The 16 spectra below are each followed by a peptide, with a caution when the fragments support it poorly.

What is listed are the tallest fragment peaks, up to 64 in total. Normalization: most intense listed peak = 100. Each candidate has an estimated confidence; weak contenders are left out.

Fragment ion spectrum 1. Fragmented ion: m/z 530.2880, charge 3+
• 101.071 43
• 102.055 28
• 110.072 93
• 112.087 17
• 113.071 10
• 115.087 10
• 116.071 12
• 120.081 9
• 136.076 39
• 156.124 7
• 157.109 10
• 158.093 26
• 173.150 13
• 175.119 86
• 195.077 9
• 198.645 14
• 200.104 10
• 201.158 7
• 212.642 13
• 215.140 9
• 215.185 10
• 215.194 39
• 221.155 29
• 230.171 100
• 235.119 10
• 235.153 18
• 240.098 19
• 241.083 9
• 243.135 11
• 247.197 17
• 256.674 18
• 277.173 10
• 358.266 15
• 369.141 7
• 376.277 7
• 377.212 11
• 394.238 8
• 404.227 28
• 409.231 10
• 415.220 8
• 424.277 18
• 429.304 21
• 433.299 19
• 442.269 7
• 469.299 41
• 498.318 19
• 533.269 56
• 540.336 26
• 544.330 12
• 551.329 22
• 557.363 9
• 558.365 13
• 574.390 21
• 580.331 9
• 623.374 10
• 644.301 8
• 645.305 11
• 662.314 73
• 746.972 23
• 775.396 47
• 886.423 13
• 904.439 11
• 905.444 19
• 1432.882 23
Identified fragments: y1 +R 175.12, y3 +QT 404.23, y4 +E 533.27, y5 +E 662.31, y6 +L 775.40, y7 +E 904.44, b2 +K(tmt)A 429.30, b3 +Q 557.36, y1-H2O 157.11, y1-NH3 158.09, y5-H2O 644.30, y7-H2O 886.42, b3-NH3 540.34, imm. Q 101.07, imm. E 102.06, imm. R-NH3 112.09, intact tag 230.17
Peptide: K(tmt)AQQELEEQTR (confidence 80%) or (tmt)-KAQQELEEQTR (confidence 20%)
Same sequence; the site is what is uncertain.
Measured neutral mass: 1587.842 Da

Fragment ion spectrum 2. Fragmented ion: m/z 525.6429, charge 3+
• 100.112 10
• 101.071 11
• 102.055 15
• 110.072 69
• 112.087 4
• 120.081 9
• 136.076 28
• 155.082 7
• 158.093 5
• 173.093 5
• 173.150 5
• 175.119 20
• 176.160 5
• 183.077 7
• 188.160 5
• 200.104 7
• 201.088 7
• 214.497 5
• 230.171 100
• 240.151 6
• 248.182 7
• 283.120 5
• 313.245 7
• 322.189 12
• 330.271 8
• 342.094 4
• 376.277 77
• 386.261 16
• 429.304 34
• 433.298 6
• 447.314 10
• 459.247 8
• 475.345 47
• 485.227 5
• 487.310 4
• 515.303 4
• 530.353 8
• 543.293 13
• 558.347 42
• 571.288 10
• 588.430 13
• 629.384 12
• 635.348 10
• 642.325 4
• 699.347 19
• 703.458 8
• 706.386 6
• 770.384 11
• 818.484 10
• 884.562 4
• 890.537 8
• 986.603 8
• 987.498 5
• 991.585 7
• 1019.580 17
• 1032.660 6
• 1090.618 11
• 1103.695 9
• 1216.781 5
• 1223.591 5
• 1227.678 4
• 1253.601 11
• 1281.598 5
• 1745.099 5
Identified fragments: y1 +K(tmt) 376.28, y2 +V 475.35, y3 +L 588.43, y4 +D 703.46, y5 +D 818.48, b2 +AK(tmt) 429.30, b3 +E 558.35, b4 +A 629.38, b7 +QDD 987.50, a3 530.35, imm. Q 101.07, imm. E 102.06, intact tag 230.17
Peptide: AK(tmt)EAQDDLVK(tmt) (confidence 99%)
Measured neutral mass: 1573.907 Da

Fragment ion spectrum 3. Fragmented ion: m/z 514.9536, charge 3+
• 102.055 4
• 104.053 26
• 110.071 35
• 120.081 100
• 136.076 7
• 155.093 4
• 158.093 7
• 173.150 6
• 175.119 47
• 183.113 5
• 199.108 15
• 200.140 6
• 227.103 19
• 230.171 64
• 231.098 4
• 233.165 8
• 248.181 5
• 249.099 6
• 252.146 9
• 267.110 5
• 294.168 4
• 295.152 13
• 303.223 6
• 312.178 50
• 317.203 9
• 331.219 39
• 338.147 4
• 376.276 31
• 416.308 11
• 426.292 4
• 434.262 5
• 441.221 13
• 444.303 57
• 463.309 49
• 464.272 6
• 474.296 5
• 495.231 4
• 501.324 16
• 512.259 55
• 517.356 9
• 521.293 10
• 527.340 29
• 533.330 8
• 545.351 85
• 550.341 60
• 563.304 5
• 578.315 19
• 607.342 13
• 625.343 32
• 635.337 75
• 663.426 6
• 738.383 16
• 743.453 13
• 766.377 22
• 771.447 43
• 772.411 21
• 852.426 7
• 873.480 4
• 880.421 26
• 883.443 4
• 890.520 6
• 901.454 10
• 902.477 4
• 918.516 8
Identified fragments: y1 +R 175.12, y2 +H 312.18, y3 +E 441.22, y4 +A 512.26, y5 +L 625.34, y6 +F 772.41, y7 +E 901.45, b1 +(tmt)-T 331.22, b2 +L 444.30, b3 +T 545.35, b5 +PE 771.45, b6 +F 918.52, y1-NH3 158.09, y2-H2O 294.17, y2-NH3 295.15, y4-NH3 495.23, y7-H2O 883.44, b2-H2O 426.29, b3-H2O 527.34, a1 303.22, a2 416.31, a3 517.36, a5 743.45, a6 890.52, internal TP 199.11, internal PE 227.10, internal EH-H2O 249.10, internal EH 267.11, internal AEH 338.15, imm. E 102.06, imm. H 110.07, imm. F 120.08, intact tag 230.17
Peptide: (tmt)-TLTPEFLAEHR (confidence 99%)
Measured neutral mass: 1541.839 Da

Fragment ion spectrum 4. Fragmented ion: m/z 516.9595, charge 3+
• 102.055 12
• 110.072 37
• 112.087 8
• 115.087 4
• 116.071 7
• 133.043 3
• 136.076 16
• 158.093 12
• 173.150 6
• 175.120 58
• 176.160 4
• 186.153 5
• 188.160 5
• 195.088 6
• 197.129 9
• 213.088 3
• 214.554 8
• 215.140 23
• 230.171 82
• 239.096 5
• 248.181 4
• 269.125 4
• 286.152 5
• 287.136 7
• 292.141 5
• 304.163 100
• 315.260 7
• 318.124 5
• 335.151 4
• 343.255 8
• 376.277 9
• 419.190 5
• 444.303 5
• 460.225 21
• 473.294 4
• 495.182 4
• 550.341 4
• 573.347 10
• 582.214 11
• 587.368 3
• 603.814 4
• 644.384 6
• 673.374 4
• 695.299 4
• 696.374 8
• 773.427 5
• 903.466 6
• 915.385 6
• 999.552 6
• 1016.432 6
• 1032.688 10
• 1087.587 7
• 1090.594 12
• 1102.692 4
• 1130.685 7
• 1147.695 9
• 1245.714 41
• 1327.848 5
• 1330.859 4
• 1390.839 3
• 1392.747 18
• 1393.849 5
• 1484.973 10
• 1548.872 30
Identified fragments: y1 +R 175.12, y2 +E 304.16, y3 +N(deam) 419.19, y8²⁺ 603.81, b1 +(tmt)-I 343.26, b2 +T 444.30, b3 +E 573.35, b4 +A 644.38, b5 +E 773.43, b6 +K(tmt) 1130.69, b7 +N(deam) 1245.71, y1-NH3 158.09, y2-H2O 286.15, y2-NH3 287.14, a1 315.26, a6 1102.69, p 1548.87, internal AEK(tmt)N(deam) 673.37, imm. E 102.06, imm. R-NH3 112.09, intact tag 230.17
Peptide: (tmt)-ITEAEK(tmt)N(deam)ER (confidence 99%)
Measured neutral mass: 1547.857 Da

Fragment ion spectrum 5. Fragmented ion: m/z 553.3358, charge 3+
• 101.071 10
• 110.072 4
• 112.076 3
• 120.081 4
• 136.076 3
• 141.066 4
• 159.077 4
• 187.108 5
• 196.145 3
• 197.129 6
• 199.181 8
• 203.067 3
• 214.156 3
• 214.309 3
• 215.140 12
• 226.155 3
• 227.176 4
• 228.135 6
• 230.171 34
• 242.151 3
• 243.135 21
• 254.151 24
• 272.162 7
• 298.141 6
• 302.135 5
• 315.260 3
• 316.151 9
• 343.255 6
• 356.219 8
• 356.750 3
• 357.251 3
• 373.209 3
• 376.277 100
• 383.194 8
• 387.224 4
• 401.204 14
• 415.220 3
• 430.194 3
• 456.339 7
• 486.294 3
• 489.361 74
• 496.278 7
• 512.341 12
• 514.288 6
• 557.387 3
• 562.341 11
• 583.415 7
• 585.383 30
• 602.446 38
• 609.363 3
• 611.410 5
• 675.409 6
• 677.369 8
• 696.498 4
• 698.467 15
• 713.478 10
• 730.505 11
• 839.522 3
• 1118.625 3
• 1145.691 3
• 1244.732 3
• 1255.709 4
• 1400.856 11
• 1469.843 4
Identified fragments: y1 +K(tmt) 376.28, y2 +I 489.36, y3 +L 602.45, y4 +Q 730.51, b2 +GT 159.08, b3 +I 272.16, b4 +E 401.20, b5 +I 514.29, y4-NH3 713.48, b2-H2O 141.07, b3-H2O 254.15, b4-H2O 383.19, b5-H2O 496.28, b6-H2O 609.36, a4 373.21, a5 486.29, internal TI-H2O 197.13, internal IL-CO 199.18, internal SD 203.07, internal QL-CO 214.16, internal TI 215.14, internal IL 227.18, internal VQ 228.14, internal QL 242.15, internal IE 243.14, internal LSD-H2O 298.14, internal SDV 302.14, internal LSD 316.15, internal IEI 356.22, internal LSDV 415.22, internal SDVQ 430.19, imm. Q 101.07, intact tag 230.17
Peptide: GTIEILSDVQLIK(tmt) (confidence 99%)
Measured neutral mass: 1656.986 Da

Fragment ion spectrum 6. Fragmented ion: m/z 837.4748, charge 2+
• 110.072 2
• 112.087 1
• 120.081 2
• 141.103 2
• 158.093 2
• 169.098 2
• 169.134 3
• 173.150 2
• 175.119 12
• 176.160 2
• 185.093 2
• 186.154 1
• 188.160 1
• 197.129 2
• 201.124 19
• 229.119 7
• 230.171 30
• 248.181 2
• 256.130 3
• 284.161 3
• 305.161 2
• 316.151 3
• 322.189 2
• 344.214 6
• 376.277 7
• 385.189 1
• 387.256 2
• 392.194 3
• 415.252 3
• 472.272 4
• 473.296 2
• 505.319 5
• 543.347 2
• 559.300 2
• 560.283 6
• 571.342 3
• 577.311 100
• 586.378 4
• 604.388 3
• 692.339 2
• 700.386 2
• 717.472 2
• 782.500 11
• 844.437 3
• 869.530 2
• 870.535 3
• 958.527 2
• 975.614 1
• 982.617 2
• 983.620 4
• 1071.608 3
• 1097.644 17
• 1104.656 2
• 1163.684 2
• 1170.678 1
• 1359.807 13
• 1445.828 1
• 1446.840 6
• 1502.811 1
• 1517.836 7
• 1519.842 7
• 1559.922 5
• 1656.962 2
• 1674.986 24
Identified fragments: y1 +R 175.12, y2 +F 322.19, y5 +PAS 577.31, y6 +D 692.34, y11 1445.83, b2 +DI 229.12, b3 +S 316.15, b7 982.62, b8 +D 1097.64, y1-NH3 158.09, y2-NH3 305.16, y3-NH3 392.19, y5-H2O 559.30, y5-NH3 560.28, a2 201.12, internal PA-CO 141.10, internal PA 169.10, internal PV-CO 169.13, internal SP 185.09, internal PV 197.13, internal PAS 256.13, internal SPV 284.16, internal K(tmt)D 473.30, internal LK(tmt)D 586.38, internal PVLK(tmt)D 782.50, imm. R-NH3 112.09, imm. F 120.08, intact tag 230.17
Peptide: DISPVLK(tmt)DPASFR (confidence 95%) or DISPVK(tmt)LDPASFR (confidence 5%)
The order of two neighbouring residues is in doubt.
Measured neutral mass: 1672.935 Da

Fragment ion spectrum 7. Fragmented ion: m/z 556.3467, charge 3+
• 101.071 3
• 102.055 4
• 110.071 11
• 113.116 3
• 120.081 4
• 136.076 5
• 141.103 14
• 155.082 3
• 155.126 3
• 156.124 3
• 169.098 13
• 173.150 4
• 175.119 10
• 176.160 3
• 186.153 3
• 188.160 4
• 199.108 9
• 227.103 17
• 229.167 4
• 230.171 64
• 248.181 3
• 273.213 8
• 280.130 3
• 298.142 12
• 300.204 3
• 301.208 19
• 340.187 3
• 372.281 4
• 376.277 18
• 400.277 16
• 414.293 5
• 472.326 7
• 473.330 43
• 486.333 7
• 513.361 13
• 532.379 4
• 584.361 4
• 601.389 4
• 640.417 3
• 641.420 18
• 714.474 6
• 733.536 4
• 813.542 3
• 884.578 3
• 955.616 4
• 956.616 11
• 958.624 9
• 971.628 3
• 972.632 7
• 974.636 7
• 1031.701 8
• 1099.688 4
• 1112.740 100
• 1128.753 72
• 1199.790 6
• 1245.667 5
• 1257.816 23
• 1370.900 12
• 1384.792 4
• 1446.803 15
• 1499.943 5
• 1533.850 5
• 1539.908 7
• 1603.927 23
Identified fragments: y1 +K(tmt) 376.28, y2 +K(tmt) 733.54, y5 +GIQ 1031.70, y6 +P 1128.75, y7 +A 1199.79, b2 +AP 169.10, b3 +E 298.14, b3-H2O 280.13, a2 141.10, internal PEL 340.19, imm. Q 101.07, imm. E 102.06, intact tag 230.17
Peptide: APELGAPGIQK(tmt)K(tmt) (confidence 99%)
Measured neutral mass: 1666.018 Da

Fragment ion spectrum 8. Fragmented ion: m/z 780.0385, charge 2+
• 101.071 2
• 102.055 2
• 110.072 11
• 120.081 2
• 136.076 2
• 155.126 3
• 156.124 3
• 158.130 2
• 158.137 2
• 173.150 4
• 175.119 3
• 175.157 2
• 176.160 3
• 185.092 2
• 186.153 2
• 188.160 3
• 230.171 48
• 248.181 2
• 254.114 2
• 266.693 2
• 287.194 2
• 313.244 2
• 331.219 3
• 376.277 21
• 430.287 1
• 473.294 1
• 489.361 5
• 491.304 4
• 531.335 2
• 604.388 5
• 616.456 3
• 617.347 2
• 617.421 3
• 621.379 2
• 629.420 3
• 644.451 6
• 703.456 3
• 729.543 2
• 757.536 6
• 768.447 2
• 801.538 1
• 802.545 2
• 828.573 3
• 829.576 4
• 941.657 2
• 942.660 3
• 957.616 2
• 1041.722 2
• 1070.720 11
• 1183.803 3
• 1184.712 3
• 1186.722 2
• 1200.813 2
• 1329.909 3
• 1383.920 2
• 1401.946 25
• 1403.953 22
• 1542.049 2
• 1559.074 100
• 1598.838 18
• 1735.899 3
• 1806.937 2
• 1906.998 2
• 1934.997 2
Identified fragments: y1 +K(tmt) 376.28, y2 +L 489.36, y3 +Q 617.42, y5 +AL 801.54, b1 +(tmt)-G 287.19, b2 +K(tmt) 644.45, b3 +I 757.54, b4 +A 828.57, b5 +L 941.66, a2 616.46, a3 729.54, imm. Q 101.07, intact tag 230.17, y5 isotope 802.55, b4 isotope 829.58, b5 isotope 942.66
Peptide: (tmt)-GK(tmt)IALQLK(tmt) selected as M+1 (confidence 90%)
Measured neutral mass: 1558.062 Da (M+1 peak)

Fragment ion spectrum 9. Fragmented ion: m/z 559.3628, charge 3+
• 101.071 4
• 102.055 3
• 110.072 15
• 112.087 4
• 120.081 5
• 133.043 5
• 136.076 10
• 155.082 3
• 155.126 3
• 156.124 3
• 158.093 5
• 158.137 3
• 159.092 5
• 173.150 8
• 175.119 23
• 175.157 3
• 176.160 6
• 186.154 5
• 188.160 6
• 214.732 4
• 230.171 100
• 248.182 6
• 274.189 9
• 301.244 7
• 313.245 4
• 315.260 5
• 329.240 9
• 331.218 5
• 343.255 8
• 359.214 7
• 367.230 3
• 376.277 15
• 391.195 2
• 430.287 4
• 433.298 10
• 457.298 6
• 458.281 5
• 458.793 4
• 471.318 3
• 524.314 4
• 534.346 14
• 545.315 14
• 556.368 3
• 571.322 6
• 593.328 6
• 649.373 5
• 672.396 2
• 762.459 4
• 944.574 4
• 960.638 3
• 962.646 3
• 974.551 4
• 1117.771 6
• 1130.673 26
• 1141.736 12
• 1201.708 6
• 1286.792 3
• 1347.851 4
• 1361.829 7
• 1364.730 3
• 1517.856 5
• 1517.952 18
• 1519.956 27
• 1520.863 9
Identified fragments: y1 +K(tmt) 376.28, y2 +G 433.30, y3 +T 534.35, y4 +D 649.37, y5 +L 762.46, b1 +(tmt)-V 329.24, b2 +Q 457.30, b3 +V 556.37, b6 +K(tmt)LD 1141.74, a1 301.24, imm. Q 101.07, intact tag 230.17
Peptide: (tmt)-VQVK(tmt)LDTGK(tmt) selected as M+1 (confidence 99%)
Measured neutral mass: 1675.067 Da (M+1 peak)

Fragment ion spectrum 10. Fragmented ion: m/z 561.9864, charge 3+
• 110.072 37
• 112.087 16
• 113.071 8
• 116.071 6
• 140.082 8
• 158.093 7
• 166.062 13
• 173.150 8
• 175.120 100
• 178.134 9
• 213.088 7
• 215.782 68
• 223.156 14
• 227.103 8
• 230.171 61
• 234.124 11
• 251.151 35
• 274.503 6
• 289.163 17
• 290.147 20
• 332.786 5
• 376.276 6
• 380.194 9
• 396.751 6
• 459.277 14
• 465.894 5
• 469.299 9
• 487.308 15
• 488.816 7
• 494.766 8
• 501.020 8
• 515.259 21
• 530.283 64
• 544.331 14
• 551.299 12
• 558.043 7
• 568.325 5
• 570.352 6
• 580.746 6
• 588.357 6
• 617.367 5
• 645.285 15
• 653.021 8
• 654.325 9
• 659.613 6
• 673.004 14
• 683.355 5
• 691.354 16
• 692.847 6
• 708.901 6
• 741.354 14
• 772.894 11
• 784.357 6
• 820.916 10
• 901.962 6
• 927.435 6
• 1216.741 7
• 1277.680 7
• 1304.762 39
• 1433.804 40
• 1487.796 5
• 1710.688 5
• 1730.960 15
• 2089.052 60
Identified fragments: y1 +K(tmt) 376.28, y4²⁺ +K(tmt)NE 488.82, y6²⁺ +QE 617.37, y7 +A 1304.76, y8 +E 1433.80, b2 +LH 251.15, b3 +E 380.19, b5²⁺ +AQ 290.15, y2-H2O 487.31, y5-H2O²⁺ 544.33, a2 223.16, imm. H 110.07, intact tag 230.17
Peptide: LHEAQEK(tmt)NEK(tmt) (confidence 99%)
Measured neutral mass: 1682.937 Da

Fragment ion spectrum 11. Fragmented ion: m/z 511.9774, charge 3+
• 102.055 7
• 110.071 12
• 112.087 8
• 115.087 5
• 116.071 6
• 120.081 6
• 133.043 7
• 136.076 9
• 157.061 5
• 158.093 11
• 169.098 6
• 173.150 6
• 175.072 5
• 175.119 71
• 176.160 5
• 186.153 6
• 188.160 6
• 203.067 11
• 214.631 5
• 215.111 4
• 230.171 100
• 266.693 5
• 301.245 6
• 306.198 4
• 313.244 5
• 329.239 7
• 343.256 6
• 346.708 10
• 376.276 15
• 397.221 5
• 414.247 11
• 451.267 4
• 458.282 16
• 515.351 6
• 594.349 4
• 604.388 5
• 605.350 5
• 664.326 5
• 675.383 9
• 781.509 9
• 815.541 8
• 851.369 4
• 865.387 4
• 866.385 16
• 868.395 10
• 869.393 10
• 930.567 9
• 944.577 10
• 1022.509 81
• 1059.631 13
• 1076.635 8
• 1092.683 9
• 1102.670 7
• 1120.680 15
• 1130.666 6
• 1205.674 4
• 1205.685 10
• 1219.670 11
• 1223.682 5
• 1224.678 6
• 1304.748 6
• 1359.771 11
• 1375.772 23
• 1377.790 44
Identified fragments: y1 +R 175.12, y4 +PAA 414.25, y8 1076.64, y9 +E 1205.69, b1 +(tmt)-V 329.24, b2 +E 458.28, b3 +F 605.35, b6 +ASK(tmt) 1120.68, y1-NH3 158.09, y4-NH3 397.22, b6-H2O 1102.67, a1 301.25, a6 1092.68, imm. E 102.06, imm. R-NH3 112.09, imm. F 120.08, intact tag 230.17
Peptide: (tmt)-VEFASK(tmt)PAAR (confidence 98%)
Measured neutral mass: 1532.910 Da

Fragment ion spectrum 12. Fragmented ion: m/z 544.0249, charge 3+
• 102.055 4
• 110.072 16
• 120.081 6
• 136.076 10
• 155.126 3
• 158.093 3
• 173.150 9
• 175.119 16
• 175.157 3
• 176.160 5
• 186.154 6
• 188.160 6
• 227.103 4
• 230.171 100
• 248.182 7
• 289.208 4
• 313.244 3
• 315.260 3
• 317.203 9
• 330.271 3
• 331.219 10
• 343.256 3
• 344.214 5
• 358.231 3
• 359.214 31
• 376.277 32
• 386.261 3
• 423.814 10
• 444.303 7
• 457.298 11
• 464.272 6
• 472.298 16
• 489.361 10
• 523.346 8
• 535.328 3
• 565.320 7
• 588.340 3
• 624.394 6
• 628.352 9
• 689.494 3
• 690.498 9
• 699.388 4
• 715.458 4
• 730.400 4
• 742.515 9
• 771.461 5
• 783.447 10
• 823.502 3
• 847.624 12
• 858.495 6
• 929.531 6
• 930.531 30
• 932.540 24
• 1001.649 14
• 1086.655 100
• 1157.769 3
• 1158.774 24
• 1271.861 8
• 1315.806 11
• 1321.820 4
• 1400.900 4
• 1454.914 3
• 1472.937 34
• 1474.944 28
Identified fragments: y1 +K(tmt) 376.28, y2 +L 489.36, y3²⁺ +K(tmt) 423.81, y6 +PVD 1157.77, b1 +(tmt)-E 359.21, b2 +L 472.30, b5 +PVD 783.45, a1 331.22, a2 444.30, imm. E 102.06, intact tag 230.17, y6 isotope 1158.77
Peptide: (tmt)-ELPVDK(tmt)LK(tmt) selected as M+1 (confidence 99%)
Measured neutral mass: 1629.053 Da (M+1 peak)

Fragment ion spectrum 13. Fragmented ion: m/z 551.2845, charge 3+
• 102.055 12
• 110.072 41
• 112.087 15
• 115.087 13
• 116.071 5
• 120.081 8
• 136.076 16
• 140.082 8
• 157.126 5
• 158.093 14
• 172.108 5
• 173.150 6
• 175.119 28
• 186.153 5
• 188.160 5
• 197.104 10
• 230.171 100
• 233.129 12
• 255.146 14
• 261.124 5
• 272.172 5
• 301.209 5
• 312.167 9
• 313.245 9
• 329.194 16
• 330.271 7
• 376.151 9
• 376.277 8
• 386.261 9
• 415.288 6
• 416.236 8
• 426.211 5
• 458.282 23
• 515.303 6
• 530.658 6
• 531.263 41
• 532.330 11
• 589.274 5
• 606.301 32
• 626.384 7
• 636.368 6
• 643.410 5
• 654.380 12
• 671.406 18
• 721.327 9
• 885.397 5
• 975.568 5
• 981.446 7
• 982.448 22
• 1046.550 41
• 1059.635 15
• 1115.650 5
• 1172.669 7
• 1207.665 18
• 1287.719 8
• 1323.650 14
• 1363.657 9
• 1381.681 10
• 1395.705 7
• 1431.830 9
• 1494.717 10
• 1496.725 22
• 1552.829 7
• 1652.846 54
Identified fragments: y1 +R 175.12, y2 +P 272.17, y3 +G 329.19, y5 +YN 606.30, y6 +D 721.33, y8 +PY 981.45, b1 +(tmt)-K(succ) 458.28, b2 +G 515.30, b3 +R 671.41, b6 +PYD 1046.55, b8 +YN 1323.65, y1-NH3 158.09, y2-NH3 255.15, y3-NH3 312.17, y4-NH3 426.21, y5-NH3 589.27, b3-NH3 654.38, b9-NH3 1363.66, a3 643.41, internal PYD 376.15, imm. R-NH3 112.09, imm. Y 136.08, intact tag 230.17
Peptide: (tmt)-K(succ)GRPYDYNGPR (confidence 90%)
Measured neutral mass: 1650.832 Da

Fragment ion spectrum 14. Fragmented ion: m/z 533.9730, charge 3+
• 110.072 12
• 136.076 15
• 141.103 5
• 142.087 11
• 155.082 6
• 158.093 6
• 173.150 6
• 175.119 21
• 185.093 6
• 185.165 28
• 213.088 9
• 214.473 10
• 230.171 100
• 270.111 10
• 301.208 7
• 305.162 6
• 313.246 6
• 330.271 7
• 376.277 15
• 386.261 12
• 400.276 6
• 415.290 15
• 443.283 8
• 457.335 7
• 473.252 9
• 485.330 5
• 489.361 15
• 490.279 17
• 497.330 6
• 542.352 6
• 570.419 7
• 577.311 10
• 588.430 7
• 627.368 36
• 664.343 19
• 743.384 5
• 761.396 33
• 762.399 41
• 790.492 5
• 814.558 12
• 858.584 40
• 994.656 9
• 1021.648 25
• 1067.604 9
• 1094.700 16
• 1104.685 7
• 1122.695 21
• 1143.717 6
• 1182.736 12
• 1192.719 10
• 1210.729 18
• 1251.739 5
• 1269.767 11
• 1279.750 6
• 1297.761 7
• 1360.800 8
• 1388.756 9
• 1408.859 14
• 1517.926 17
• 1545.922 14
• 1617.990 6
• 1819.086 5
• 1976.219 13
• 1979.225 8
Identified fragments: y1 +R 175.12, y4 +PAF 490.28, y5 +S 577.31, y6 +S 664.34, y7 +P 761.40, b3 +LVK(tmt) 570.42, y1-NH3 158.09, y2-NH3 305.16, y4-NH3 473.25, y7-H2O 743.38, a2 185.17, intact tag 230.17
Peptide: LVK(tmt)GPDPSSPAFR (confidence 99%)
Measured neutral mass: 1598.897 Da

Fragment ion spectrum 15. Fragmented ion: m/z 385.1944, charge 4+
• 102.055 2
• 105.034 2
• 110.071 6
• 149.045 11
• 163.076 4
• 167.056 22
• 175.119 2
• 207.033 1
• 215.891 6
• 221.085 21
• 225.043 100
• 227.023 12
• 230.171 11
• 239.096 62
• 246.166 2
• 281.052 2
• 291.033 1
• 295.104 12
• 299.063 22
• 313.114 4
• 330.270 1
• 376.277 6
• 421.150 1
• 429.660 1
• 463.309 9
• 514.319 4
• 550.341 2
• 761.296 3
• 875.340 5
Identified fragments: y1 +K(tmt) 376.28, y2 +S 463.31, y3 +S 550.34, b6 761.30, b7 +N 875.34, b7-NH3²⁺ 429.66, imm. E 102.06, imm. H 110.07, intact tag 230.17
Peptide: NNHHEENISSK(tmt) (confidence 90%)
Measured neutral mass: 1536.748 Da

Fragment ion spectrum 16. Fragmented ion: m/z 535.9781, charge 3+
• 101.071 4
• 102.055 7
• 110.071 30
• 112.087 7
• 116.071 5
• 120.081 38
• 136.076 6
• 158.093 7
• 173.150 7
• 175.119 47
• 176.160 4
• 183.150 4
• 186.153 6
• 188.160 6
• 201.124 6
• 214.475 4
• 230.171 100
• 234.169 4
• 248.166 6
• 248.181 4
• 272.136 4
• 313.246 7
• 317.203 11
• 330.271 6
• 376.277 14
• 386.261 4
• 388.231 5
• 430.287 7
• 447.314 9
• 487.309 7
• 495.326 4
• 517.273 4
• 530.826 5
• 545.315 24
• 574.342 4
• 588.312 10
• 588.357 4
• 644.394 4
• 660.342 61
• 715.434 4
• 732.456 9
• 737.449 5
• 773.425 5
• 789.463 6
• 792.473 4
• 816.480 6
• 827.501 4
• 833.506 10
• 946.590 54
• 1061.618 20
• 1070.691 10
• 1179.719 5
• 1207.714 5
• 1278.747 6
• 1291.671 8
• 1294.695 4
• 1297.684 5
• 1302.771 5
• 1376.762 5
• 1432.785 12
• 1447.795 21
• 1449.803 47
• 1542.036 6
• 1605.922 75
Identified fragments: y1 +R 175.12, y4 +AK(tmt)E 732.46, y5 +T 833.51, y6 +I 946.59, y7 +D 1061.62, b1 +(tmt)-S 317.20, b2 +L 430.29, b3 +N(deam) 545.32, b4 +D 660.34, b5 +I 773.43, b8 +TAK(tmt) 1302.77, y1-NH3 158.09, y3-NH3 644.39, y4-NH3 715.43, y5-NH3 816.48, p 1605.92, imm. E 102.06, imm. R-NH3 112.09, intact tag 230.17
Peptide: (tmt)-SLN(deam)DITAK(tmt)ER (confidence 99%)
Measured neutral mass: 1604.912 Da

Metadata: The sample was obtained from Homo sapiens. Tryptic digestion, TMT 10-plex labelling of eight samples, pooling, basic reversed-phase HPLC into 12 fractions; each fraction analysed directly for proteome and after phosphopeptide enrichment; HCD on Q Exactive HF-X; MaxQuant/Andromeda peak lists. The protease used was trypsin. MS used: Q Exactive HF-X. Note that fragments of known charge are reported as if singly charged.